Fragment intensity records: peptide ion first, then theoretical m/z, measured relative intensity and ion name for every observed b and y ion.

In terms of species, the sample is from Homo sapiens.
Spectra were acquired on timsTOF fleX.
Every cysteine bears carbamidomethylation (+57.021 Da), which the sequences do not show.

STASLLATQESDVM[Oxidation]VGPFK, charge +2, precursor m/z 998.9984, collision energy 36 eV
448.255	362	y(4)
694.359	687	y(6)
995.487	999	y(9)
1002.510	575	b(10)
1124.529	624	y(10)
1252.588	387	y(11)

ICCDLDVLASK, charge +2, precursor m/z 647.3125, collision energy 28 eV
274.122	758	b(2)
305.182	769	y(3)
418.266	459	y(4)
434.153	861	b(3)
517.334	241	y(5)
549.180	666	b(4)
632.361	597	y(6)
745.445	643	y(7)
777.291	746	b(6)
860.472	276	y(8)
876.359	655	b(7)
989.443	505	b(8)
1020.503	999	y(9)
1060.480	390	b(9)
1147.512	402	b(10)
1180.534	448	y(10)

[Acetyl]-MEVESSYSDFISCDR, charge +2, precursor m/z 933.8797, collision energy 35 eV
303.101	254	b(2)
402.169	467	b(3)
450.177	426	y(3)
531.212	410	b(4)
537.209	999	y(4)
618.244	336	b(5)
650.293	573	y(5)
705.276	287	b(6)
797.361	475	y(6)
868.339	491	b(7)
912.388	180	y(7)
955.371	303	b(8)
999.420	483	y(8)
1162.483	287	y(9)
1249.515	475	y(10)
1336.547	90	y(11)
1465.590	581	y(12)

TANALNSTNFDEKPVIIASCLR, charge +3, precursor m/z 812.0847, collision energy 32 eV
287.135	684	b(3)
358.172	435	b(4)
448.234	592	y(3)
471.256	731	b(5)
514.800	749	y(9)++
535.266	721	y(4)
578.847	647	y(10)++
585.299	204	b(6)
606.303	296	y(5)
672.331	768	b(7)
700.882	657	y(12)++
703.831	574	b(13)++
719.387	999	y(6)
832.471	675	y(7)
881.961	500	y(15)++
914.976	611	b(17)++
925.477	906	y(16)++
931.539	453	y(8)
982.499	971	y(17)++
1028.592	361	y(9)
1039.041	786	y(18)++
1074.026	731	b(20)++
1074.560	620	y(19)++
1131.581	370	y(20)++
1149.517	83	b(11)
1167.099	111	y(21)++
1278.560	407	b(12)
1400.757	185	y(12)
1406.655	83	b(13)